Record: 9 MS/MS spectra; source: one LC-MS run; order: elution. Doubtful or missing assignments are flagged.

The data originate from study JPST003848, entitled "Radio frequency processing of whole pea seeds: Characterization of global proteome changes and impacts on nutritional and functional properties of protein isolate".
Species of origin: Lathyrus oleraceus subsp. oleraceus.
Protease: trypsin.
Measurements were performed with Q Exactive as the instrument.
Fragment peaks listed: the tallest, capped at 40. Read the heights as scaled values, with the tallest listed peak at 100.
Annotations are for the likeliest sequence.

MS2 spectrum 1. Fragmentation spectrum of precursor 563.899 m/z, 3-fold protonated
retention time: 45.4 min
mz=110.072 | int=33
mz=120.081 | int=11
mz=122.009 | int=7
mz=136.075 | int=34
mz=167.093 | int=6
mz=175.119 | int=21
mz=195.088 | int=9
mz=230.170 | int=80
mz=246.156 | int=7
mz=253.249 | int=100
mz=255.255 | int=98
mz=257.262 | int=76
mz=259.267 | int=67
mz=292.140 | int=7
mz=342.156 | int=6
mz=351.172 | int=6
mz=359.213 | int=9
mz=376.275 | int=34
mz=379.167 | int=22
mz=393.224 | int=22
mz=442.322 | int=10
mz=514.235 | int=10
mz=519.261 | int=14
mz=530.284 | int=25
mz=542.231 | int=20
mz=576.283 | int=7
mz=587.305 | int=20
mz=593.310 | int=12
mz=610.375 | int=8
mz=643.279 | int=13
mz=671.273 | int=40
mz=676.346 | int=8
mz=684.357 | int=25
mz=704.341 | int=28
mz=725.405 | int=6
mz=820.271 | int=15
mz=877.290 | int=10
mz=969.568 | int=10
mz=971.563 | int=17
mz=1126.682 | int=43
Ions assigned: {"whole tag": 230.170, "b(3)": 671.273, "Imm-Y": 136.075, "Imm-H": 110.072, "y(6)": 684.357, "y(4)": 530.284, "b(1)": 379.167, "y(3)": 393.224, "y(1)": 175.119, "b(2)": 542.231, "y(5)": 587.305, "b(4)": 820.271, "a(3)": 643.279, "Imm-F": 120.081, "a(2)": 514.235, "b(5)": 877.290, "y(2)": 246.156, "internal PGH": 292.140, "a(1)": 351.172, "internal GHF": 342.156}
Call: [+229.1629]-C[+45.9877]YEC[+45.9877]GEPGHFAR (0.90)

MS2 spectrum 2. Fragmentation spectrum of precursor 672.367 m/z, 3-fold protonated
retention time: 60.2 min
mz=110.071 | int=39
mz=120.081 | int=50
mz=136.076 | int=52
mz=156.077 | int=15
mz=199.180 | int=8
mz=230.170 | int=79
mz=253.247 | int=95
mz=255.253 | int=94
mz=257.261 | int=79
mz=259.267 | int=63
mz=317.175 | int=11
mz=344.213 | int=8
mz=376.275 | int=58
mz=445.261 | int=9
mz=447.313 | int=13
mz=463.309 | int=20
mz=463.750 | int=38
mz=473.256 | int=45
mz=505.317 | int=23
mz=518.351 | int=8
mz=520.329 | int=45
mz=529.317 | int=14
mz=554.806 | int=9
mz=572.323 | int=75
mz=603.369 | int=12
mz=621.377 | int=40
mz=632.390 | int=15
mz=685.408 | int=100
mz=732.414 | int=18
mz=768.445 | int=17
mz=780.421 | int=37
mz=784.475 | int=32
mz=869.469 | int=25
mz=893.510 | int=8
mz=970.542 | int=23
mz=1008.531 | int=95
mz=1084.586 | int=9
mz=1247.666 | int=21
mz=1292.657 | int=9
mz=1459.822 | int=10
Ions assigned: {"b(4)": 685.408, "whole tag": 230.170, "b(3)": 572.323, "y(1)": 376.275, "Imm-Y": 136.076, "Imm-F": 120.081, "b(2)": 473.256, "y(3)": 520.329, "y(4)": 621.377, "b(5)": 784.475, "b(7)": 970.542, "y(2)": 463.309, "y(5)": 768.445, "y(4)-H2O": 603.369, "b(8)": 1084.586, "a(2)": 445.261, "b(1)": 344.213}
Call: [TMT6plex]-NEVIVADNYFTGSK[TMT6plex] (0.99)
Modifications: a TMT 6/10/11-plex tag on the N-terminus and a TMT 6/10/11-plex tag on K14

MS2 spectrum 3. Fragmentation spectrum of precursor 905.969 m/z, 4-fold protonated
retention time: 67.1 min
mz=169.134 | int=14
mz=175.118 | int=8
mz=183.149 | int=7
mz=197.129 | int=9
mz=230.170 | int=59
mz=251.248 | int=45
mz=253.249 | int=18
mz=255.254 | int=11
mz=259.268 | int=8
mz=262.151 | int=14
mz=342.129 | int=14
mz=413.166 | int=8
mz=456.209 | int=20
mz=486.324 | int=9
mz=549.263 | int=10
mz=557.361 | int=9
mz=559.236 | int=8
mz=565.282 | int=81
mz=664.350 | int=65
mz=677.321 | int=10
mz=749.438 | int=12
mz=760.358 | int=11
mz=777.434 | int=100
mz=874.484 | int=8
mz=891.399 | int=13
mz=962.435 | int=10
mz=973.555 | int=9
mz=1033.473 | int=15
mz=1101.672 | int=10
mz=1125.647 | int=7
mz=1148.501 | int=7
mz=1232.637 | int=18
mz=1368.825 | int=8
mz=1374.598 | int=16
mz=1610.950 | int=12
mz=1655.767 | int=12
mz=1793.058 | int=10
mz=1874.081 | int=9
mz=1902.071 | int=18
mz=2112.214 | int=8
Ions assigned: {"b(5)": 777.434, "b(3)": 565.282, "b(4)": 664.350, "whole tag": 230.170, "internal PVSGD": 456.209, "b(14)": 1902.071, "b(10)": 1232.637, "y(13)-CH4SO": 1374.598, "y(10)-CH4SO": 1033.473, "internal PV-CO": 169.134, "y(2)": 262.151, "internal PED": 342.129, "y(8)-CH4SO": 891.399, "y(16)-CH4SO": 1655.767, "a(5)": 749.438, "y(6)": 677.321, "y(9)-CH4SO": 962.435, "y(5)": 549.263, "internal PV": 197.129, "internal QK[TMT6plex]": 486.324, "b(7)": 973.555, "internal AQK[TMT6plex]": 557.361, "a(14)": 1874.081, "internal APED": 413.166, "y(1)": 175.118, "b(6)": 874.484, "b(16)": 2112.214, "y(11)-CH4SO": 1148.501}
Call: [TMT6plex]-YGDVLPVSGDLAQK[TMT6plex]PIAPEDAAM[Oxidation]MQSAESR (0.50) or [TMT6plex]-YGDVLPVSGDLAQK[TMT6plex]PIAPEDAAMM[Oxidation]QSAESR (0.35)
Same sequence; the site is what is uncertain.
Species: Pisum sativum

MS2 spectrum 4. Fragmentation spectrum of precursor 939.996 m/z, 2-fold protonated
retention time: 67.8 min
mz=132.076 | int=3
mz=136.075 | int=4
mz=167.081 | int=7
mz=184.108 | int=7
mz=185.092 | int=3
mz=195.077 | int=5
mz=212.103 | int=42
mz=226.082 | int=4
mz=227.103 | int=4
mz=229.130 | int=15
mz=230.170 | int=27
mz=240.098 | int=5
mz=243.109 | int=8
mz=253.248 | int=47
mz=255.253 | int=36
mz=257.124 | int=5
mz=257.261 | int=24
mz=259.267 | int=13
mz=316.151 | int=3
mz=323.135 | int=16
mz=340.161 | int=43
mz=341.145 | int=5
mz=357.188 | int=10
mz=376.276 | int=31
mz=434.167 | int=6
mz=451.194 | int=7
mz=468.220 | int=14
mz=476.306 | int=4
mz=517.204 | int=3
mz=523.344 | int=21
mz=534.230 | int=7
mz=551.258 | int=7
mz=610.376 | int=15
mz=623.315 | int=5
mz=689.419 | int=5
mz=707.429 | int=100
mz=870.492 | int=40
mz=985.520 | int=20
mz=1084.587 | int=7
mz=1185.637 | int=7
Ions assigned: {"y(4)": 707.429, "internal PNQ": 340.161, "y(5)": 870.492, "y(1)": 376.276, "whole tag": 230.170, "y(2)": 523.344, "y(6)": 985.520, "y(3)": 610.376, "internal PNQQ": 468.220, "y(7)": 1084.587, "y(8)": 1185.637, "y(4)-H2O": 689.419, "Imm-Y": 136.075, "internal TVD": 316.151}
Call: [Acetyl]-ALPNQQTVDYPSFK[TMT6plex] (0.99)
Modifications: acetylation on the N-terminus and a TMT 6/10/11-plex tag on K14

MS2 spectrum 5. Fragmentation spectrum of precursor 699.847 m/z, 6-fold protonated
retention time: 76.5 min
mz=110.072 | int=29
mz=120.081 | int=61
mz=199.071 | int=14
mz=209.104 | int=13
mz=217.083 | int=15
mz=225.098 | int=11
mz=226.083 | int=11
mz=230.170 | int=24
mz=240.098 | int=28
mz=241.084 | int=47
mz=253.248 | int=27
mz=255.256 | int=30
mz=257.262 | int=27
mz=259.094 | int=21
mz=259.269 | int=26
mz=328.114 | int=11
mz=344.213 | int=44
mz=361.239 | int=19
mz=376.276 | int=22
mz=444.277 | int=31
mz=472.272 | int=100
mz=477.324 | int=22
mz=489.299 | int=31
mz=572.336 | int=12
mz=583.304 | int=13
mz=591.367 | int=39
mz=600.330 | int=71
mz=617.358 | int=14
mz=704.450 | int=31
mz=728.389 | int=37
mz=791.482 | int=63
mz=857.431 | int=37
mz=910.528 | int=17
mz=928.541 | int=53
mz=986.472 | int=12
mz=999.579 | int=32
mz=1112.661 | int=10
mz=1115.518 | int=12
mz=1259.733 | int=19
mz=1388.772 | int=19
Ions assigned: {"b(3)": 472.272, "b(4)": 600.330, "y(5)": 791.482, "Imm-F": 120.081, "y(6)": 928.541, "internal EE-H2O": 241.084, "b(2)": 344.213, "y(3)": 591.367, "b(6)": 857.431, "b(5)": 728.389, "y(7)": 999.579, "y(4)": 704.450, "a(3)": 444.277, "Imm-H": 110.072, "whole tag": 230.170, "y(2)": 477.324, "y(1)": 376.276, "internal EE": 259.094, "y(10)": 1388.772, "y(9)": 1259.733, "y(6)-H2O": 910.528, "internal ES": 217.083, "internal ES-H2O": 199.071, "b(4)-NH3": 583.304, "internal AH": 209.104, "b(8)": 1115.518, "a(4)": 572.336, "b(7)": 986.472, "internal HS": 225.098, "y(8)": 1112.661}
Call: [TMT6plex]-GGQQQEEESEEQNEGNSVLSGFNVEFLAHSLNTK[TMT6plex] (0.99)
Modifications: a TMT 6/10/11-plex tag on the N-terminus and a TMT 6/10/11-plex tag on K34

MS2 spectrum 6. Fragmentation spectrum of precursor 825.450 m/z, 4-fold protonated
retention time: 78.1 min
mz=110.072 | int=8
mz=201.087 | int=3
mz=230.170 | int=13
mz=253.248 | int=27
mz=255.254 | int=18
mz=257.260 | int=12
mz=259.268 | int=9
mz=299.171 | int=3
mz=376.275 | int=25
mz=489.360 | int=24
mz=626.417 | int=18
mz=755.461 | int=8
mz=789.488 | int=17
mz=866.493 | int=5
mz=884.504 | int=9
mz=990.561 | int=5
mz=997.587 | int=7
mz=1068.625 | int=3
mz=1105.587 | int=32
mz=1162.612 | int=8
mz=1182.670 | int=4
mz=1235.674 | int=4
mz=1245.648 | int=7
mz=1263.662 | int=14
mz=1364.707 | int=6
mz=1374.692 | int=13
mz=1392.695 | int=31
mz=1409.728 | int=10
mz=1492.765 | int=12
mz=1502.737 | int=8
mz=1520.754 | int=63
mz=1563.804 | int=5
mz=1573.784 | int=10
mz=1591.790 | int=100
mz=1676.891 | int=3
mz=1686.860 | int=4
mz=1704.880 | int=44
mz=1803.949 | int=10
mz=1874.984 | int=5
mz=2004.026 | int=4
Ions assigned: {"b(11)": 1591.790, "b(10)": 1520.754, "b(12)": 1704.880, "b(6)": 1105.587, "b(9)": 1392.695, "y(1)": 376.275, "y(2)": 489.360, "y(3)": 626.417, "b(3)": 789.488, "b(8)": 1263.662, "b(9)-H2O": 1374.692, "whole tag": 230.170, "a(10)": 1492.765, "b(11)-H2O": 1573.784, "b(13)": 1803.949, "y(5)": 884.504, "b(7)": 1162.612, "Imm-H": 110.072, "y(4)": 755.461, "b(10)-H2O": 1502.737, "b(8)-H2O": 1245.648, "y(6)": 997.587, "a(9)": 1364.707, "b(14)": 1874.984, "y(5)-H2O": 866.493, "b(5)": 990.561, "a(11)": 1563.804, "b(12)-H2O": 1686.860, "b(15)": 2004.026, "y(8)": 1182.670, "y(7)": 1068.625, "internal LNA": 299.171, "internal AE": 201.087, "a(12)": 1676.891}
Call: [TMT6plex]-SK[TMT6plex]DSNDGTEQALVAELNALEEHLK[TMT6plex] (0.99)
Modifications: a TMT 6/10/11-plex tag on the N-terminus, a TMT 6/10/11-plex tag on K2 and a TMT 6/10/11-plex tag on K24

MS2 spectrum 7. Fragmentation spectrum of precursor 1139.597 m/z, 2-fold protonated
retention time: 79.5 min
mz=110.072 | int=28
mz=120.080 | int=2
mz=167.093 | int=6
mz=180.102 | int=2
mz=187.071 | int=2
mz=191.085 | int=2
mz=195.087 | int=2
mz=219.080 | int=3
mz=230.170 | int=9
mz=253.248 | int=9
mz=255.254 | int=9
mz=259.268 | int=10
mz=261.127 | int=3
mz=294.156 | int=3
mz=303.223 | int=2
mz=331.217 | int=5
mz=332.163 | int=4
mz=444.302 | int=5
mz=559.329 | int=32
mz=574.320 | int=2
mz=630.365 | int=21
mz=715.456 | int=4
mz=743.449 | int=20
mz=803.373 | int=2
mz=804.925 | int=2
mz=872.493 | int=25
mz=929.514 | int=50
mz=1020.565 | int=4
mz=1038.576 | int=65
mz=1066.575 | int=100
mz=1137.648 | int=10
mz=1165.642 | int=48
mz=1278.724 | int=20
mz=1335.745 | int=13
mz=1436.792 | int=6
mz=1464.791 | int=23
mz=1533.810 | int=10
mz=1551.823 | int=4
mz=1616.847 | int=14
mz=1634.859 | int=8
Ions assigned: {"b(8)": 1066.575, "a(8)": 1038.576, "b(7)": 929.514, "b(9)": 1165.642, "b(3)": 559.329, "Imm-H": 110.072, "b(6)": 872.493, "b(12)": 1464.791, "b(4)": 630.365, "b(5)": 743.449, "b(10)": 1278.724, "b(11)": 1335.745, "a(9)": 1137.648, "b(13)-H2O": 1533.810, "whole tag": 230.170, "b(14)-H2O": 1634.859, "a(12)": 1436.792, "internal GH-CO": 167.093, "b(1)": 331.217, "b(2)": 444.302, "internal LM[Oxidation]A": 332.163, "b(13)": 1551.823, "a(5)": 715.456, "internal M[Oxidation]A": 219.080, "internal LM[Oxidation]": 261.127, "internal GHV": 294.156, "b(9)-H2O 2+": 574.320, "internal GH": 195.087, "internal M[Oxidation]A-CO": 191.085, "internal DA": 187.071, "a(1)": 303.223}
Call: [TMT6plex]-TLDAIEGHVLGESTLM[Oxidation]AIY (0.99)
Modifications: a TMT 6/10/11-plex tag on the N-terminus and oxidation on M16 | Species: Pisum sativum

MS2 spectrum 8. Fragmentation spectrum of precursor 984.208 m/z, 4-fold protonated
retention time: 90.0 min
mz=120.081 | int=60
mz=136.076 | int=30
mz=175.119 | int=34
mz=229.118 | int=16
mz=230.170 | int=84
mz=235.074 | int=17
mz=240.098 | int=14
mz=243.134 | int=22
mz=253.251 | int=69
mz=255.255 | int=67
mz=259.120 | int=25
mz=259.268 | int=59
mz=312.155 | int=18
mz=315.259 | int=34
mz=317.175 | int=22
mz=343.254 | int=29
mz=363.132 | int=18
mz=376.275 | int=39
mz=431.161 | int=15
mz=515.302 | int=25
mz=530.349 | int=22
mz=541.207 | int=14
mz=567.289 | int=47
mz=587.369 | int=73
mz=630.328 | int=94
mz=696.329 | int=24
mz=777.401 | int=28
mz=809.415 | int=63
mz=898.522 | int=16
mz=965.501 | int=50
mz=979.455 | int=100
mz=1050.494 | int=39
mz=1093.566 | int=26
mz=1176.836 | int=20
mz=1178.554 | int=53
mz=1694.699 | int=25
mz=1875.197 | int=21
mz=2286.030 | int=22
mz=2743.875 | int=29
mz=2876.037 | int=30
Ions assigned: {"b(7)": 979.455, "b(4)": 630.328, "whole tag": 230.170, "y(6)": 809.415, "Imm-F": 120.081, "b(9)": 1178.554, "y(8)": 965.501, "y(4)": 567.289, "b(8)": 1050.494, "y(1)": 175.119, "Imm-Y": 136.076, "b(5)": 777.401, "y(9)": 1093.566, "b(3)": 515.302, "y(5)": 696.329, "internal LE": 243.134, "internal ID": 229.118}
Call: [TMT6plex]-DGIDFSDAQSMQAIQEWDLAENM[Oxidation]QGVLEYQTR (0.50) or [TMT6plex]-DGIDFSDAQSM[Oxidation]QAIQEWDLAENMQGVLEYQTR (0.40)
Same sequence; the site is what is uncertain.
Species: Pisum sativum

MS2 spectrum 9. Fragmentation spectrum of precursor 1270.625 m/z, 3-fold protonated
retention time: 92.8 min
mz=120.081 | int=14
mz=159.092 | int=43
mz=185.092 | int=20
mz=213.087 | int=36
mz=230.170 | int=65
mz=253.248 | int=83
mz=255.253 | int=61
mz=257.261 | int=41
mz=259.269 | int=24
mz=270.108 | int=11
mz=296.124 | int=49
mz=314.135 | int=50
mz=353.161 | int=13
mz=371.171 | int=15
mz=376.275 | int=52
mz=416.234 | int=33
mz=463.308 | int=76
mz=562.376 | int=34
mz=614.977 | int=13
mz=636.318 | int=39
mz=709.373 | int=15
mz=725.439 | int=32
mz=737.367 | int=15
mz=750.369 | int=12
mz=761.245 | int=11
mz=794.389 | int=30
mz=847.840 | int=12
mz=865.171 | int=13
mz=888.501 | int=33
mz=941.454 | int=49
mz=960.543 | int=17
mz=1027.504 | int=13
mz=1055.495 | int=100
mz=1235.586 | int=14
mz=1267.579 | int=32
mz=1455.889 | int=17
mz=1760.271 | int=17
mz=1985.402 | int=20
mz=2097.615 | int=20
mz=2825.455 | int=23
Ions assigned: {"b(8)": 1055.495, "y(2)": 463.308, "whole tag": 230.170, "y(1)": 376.275, "internal PDT": 314.135, "b(7)": 941.454, "internal PDT-H2O": 296.124, "Imm-W": 159.092, "b(4)": 636.318, "internal PD": 213.087, "y(3)": 562.376, "y(5)": 888.501, "b(2)": 416.234, "b(10)": 1267.579, "y(4)": 725.439, "b(6)": 794.389, "internal PS": 185.092, "a(5)": 709.373, "internal PSW": 371.171, "b(5)": 737.367, "Imm-F": 120.081, "a(8)": 1027.504, "internal PSW-H2O": 353.161}
Call: [TMT6plex]-GEYGTGFNPDTPDTLPSWLTEDDLAYYVSK[TMT6plex] (0.90)
Modifications: a TMT 6/10/11-plex tag on the N-terminus and a TMT 6/10/11-plex tag on K30